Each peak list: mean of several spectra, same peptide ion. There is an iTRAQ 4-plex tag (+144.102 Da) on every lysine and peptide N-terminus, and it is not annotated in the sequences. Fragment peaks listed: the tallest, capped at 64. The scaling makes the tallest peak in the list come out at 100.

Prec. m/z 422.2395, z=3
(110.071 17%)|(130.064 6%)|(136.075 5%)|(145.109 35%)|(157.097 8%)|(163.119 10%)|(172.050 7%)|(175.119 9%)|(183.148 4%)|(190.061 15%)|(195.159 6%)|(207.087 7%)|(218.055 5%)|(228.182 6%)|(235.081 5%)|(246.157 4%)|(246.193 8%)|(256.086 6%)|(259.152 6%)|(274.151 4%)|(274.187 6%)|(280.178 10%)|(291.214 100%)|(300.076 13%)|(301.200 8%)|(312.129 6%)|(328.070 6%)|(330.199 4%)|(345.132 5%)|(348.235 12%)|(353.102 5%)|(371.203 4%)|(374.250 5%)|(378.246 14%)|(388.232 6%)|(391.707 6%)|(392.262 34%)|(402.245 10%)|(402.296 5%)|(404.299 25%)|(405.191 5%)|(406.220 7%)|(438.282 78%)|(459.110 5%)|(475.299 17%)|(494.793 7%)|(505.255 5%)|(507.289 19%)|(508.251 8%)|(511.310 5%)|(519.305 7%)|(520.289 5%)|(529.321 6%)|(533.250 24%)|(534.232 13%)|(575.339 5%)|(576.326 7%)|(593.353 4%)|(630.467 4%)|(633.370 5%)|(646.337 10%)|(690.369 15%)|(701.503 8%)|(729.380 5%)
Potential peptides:
- NFLGNHFK | high, 99%
Mods: only the fixed ones | Chemical formula: C54[13C]6H89N15[15N]2O13 | Explained intensity: 40% | Bonds covered: 7 of 7
Interpreted peaks: 110.071 imm. H, 145.109 cleaved tag, 259.152 b1, 274.187 y1-NH3, 291.214 y1, 406.220 b2, 438.282 y2, 519.305 b3, 575.339 y3, 576.326 b4, 690.369 b5, 729.380 y5-NH3

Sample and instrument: The sample was sourced from Plasmodium falciparum. Precursor fragmentation: HCD.